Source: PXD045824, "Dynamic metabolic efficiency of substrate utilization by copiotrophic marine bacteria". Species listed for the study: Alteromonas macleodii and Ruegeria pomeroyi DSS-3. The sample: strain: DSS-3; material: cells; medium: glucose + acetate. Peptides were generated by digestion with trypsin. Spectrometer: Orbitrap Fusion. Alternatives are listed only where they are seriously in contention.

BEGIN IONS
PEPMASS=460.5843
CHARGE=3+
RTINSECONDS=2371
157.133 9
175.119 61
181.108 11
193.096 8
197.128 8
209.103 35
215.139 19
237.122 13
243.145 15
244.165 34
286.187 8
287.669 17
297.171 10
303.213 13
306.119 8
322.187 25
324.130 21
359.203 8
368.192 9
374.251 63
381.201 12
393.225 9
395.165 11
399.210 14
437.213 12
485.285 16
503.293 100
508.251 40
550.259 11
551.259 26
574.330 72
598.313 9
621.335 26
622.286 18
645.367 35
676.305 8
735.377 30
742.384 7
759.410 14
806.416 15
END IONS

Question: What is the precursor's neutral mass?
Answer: 1378.731 Da, where the mass equals 3 times (m/z − 1.00728).

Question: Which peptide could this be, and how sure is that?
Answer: LAHADLNAAEAKR - confident, 99%

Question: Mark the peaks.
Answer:
175.119: y_1 +R
303.213: y_2 +K
374.251: y_3 +A
503.293: y_4 +E
574.330: y_5 +A
287.669: y_5(2+)
645.367: y_6 +A
759.410: y_7 +N
598.313: y_11(2+)
399.210: y_11(3+)
322.187: b_3 +LAH
393.225: b_4 +A
508.251: b_5 +D
621.335: b_6 +L
735.377: b_7 +N
368.192: b_7(2+)
806.416: b_8 +A
286.187: y_2-17
485.285: y_4-18
243.145: y_4-18(2+)
742.384: y_7-17
157.133: a_2
181.108: internal-AH-28
209.103: internal-AH
324.130: internal-HAD
395.165: internal-AHAD
437.213: internal-HADL